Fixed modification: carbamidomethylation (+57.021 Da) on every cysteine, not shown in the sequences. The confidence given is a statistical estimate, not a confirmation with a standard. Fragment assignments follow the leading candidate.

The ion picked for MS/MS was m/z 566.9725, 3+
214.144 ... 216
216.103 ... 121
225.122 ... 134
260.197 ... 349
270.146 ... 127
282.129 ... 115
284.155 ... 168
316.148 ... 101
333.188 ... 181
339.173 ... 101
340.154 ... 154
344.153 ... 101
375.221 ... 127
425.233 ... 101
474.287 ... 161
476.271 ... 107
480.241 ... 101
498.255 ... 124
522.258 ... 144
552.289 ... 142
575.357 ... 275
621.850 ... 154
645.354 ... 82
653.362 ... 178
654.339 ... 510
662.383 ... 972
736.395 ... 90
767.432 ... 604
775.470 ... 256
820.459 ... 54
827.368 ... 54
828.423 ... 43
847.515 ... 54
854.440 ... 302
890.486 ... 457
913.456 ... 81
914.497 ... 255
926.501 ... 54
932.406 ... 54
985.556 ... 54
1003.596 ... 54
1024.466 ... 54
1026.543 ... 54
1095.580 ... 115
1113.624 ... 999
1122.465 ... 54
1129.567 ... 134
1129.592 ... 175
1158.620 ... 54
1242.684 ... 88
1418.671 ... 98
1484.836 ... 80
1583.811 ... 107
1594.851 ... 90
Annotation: 333.188 y3 +TGR, 284.155 y5^2 +PH, 654.339 y6 +S, 914.497 y8 +FI, 1129.567 y10 +SQ, 1242.684 y11 +L, 344.153 b3 +NTQ
Proposed peptides:
1) NTQLLSQFISPHTGR (90%)
PTMs: none
Bonds covered: 7 of 14
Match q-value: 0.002
Observed mass: 1697.896 Da

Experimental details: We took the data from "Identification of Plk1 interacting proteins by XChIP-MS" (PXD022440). The sample originates from Xenopus laevis. Sample conditions: material: chromatin immunoprecipitate from sperm nuclei replicated in egg extract; extract: formaldehyde cross-linked chromatin immunoprecipitation, in-gel tryptic digest. Protein cleavage by trypsin. The experiment used TripleTOF 4600 as its mass spectrometer.